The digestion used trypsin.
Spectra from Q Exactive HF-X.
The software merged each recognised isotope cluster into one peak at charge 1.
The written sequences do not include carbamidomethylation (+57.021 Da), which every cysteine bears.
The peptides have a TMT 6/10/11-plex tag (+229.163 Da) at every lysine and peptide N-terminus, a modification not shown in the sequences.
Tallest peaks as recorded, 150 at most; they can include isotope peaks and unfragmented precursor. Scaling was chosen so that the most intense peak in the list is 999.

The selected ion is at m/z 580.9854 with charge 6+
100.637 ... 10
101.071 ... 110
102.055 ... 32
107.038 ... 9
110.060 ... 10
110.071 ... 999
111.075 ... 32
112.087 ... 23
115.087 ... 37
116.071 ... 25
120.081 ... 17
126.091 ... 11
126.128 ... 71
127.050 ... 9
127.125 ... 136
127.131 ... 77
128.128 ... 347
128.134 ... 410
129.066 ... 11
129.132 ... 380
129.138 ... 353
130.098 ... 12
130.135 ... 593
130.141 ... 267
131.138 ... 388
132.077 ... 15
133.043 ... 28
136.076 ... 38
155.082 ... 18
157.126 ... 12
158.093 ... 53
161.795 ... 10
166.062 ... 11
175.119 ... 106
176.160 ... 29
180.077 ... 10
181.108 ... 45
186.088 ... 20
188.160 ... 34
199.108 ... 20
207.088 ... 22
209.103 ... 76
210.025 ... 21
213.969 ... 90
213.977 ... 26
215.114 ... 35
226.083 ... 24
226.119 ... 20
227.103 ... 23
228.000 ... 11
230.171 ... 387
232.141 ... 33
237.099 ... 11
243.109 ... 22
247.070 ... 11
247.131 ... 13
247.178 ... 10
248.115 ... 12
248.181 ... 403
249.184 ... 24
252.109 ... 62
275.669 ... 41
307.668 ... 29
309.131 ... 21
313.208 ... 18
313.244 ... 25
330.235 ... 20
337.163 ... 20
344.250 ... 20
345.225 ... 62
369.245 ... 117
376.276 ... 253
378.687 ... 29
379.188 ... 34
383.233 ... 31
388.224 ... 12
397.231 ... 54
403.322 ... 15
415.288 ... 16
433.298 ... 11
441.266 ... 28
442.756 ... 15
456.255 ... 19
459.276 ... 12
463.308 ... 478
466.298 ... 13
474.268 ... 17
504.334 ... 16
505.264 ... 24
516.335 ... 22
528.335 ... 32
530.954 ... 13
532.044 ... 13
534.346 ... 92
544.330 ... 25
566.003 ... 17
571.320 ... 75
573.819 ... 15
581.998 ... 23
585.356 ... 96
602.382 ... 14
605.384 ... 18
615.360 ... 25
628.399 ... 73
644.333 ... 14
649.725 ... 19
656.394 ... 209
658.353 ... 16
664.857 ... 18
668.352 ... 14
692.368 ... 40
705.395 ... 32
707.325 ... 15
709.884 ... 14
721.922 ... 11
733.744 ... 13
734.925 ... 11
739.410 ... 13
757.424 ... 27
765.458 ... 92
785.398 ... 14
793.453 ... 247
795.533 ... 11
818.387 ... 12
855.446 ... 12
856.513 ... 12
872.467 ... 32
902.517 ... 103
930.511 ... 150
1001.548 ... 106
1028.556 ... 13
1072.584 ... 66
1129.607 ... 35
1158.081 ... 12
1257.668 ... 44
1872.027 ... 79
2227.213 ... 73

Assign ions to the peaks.
110.071 -> H immonium, 130.135 -> reporter ion, 463.308 -> y2, 128.134 -> reporter ion, 131.138 -> reporter ion, 230.171 -> whole tag, 129.132 -> reporter ion, 129.138 -> reporter ion, 128.128 -> reporter ion, 130.141 -> reporter ion, 376.276 -> y1, 793.453 -> b6, 656.394 -> b5, 930.511 -> b7, 127.125 -> reporter ion, 101.071 -> Q immonium, 1001.548 -> b8, 902.517 -> a7, 585.356 -> b4, 534.346 -> y3, 765.458 -> a6, 1872.027 -> b15, 127.131 -> reporter ion, 209.103 -> int AH, 2227.213 -> b18, 628.399 -> a5, 126.128 -> reporter ion, 1072.584 -> b9, 252.109 -> int HN, 397.231 -> b6 2+, 158.093 -> int GQ-CO, 181.108 -> int AH-CO, 1257.668 -> b11, 1129.607 -> b10, 215.114 -> int QN-CO, 528.335 -> b3, 102.055 -> E immonium, 111.075 -> H immonium M+1, 544.330 -> int GKE, 243.109 -> int QN, 516.335 -> y3-H2O, 309.131 -> int HNG, 186.088 -> int GQ, 337.163 -> int HAAG, 664.857 -> b12 2+, 415.288 -> int GK, 388.224 -> b6-H2O 2+, 129.066 -> int GA

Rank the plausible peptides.
LGQGAHHAAGQAGKELQNAHNGVNQASK [almost certain, 99%]